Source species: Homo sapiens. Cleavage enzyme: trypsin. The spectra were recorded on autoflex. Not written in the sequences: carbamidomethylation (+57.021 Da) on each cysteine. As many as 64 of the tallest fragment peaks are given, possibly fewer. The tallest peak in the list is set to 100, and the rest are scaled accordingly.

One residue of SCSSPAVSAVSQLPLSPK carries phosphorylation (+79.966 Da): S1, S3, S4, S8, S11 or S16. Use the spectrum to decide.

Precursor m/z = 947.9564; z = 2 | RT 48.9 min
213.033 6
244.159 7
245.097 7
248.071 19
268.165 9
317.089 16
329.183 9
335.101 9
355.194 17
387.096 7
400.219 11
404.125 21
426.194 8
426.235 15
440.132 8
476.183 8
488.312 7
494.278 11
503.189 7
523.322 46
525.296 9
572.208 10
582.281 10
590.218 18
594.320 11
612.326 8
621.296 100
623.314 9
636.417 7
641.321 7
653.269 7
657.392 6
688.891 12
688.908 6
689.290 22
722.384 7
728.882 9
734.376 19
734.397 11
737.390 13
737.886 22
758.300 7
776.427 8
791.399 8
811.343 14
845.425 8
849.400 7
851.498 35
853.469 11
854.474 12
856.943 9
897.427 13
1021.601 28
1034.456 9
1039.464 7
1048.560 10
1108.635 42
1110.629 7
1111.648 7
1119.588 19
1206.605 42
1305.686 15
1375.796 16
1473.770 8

S16 accounts for y5 at 621.296 and y6 at 734.376, which S11 cannot do. S16, not S8, is consistent with y5 at 621.296, y6 at 734.376 and y10 at 1119.588. Judged by y5 at 621.296, b7 at 689.290 and y11 at 1206.605, the fit is to S16 and not to S4. The modification is on S16: SCSSPAVSAVSQLPLS(+79.97)PK.

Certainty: 99%
Peak assignments:
- 248.071: b2
- 268.165: internal PAV
- 317.089: b3-H2O
- 329.183: internal SQL
- 335.101: b3
- 355.194: internal SPAV
- 404.125: b4-H2O
- 426.235: internal SQLP
- 523.322: y5-H3PO4
- 572.208: b6-H2O
- 590.218: b6
- 621.296: y5
- 636.417: y6-H3PO4
- 689.290: b7
- 728.882: y14-NH3^2
- 734.376: y6
- 737.390: y14^2
- 737.886: y14^2 iso1
- 758.300: b8-H2O
- 845.425: y7-NH3
- 851.498: y8-H3PO4
- 1021.601: y10-H3PO4
- 1048.560: y9
- 1108.635: y11-H3PO4
- 1119.588: y10
- 1206.605: y11
- 1305.686: y12
- 1375.796: y14-H3PO4
- 1473.770: y14